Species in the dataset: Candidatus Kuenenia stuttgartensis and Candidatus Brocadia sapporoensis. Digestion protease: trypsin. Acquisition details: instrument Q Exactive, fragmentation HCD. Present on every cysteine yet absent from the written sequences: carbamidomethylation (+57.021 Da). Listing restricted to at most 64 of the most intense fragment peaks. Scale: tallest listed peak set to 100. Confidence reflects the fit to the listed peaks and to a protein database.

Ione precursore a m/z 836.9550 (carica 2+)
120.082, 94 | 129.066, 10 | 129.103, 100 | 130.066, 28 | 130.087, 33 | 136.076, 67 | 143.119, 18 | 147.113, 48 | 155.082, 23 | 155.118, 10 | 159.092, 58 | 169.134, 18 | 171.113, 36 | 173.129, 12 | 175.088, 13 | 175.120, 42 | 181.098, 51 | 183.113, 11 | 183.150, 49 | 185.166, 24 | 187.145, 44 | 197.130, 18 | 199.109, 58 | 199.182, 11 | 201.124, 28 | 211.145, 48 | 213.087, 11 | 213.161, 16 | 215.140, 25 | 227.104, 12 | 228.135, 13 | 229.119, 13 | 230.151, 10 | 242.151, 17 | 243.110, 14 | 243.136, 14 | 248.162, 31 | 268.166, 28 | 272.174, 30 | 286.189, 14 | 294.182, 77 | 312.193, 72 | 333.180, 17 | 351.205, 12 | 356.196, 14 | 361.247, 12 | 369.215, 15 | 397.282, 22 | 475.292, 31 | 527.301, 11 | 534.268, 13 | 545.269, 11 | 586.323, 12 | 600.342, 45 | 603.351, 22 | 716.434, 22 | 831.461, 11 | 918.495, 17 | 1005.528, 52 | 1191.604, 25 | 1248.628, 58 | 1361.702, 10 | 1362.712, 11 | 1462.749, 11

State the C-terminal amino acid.
Residue: lysine (K).

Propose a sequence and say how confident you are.
- LPTIGWSSDIQNLTK (confidence 0.99)

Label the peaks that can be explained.
129.103  y1-H2O+
130.087  y1-NH3+
147.113  y1+
159.092  imm(W)
183.150  a2+
211.145  b2+
230.151  y2-H2O+
248.162  y2+
294.182  b3-H2O+
312.193  b3+
356.196  int IQN
361.247  y3+
369.215  int PTIG
475.292  y4+
586.323  y5-NH3+
603.351  y5+
716.434  y6+
831.461  y7+
918.495  y8+
1005.528  y9+
1191.604  y10+
1248.628  y11+
1361.702  y12+
1362.712  y12+ isotope
1462.749  y13+

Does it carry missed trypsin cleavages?
None present.

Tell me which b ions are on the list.
b2 and b3.

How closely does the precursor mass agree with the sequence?
The mass error is +7.3 ppm, as the calculated m/z is 836.9489.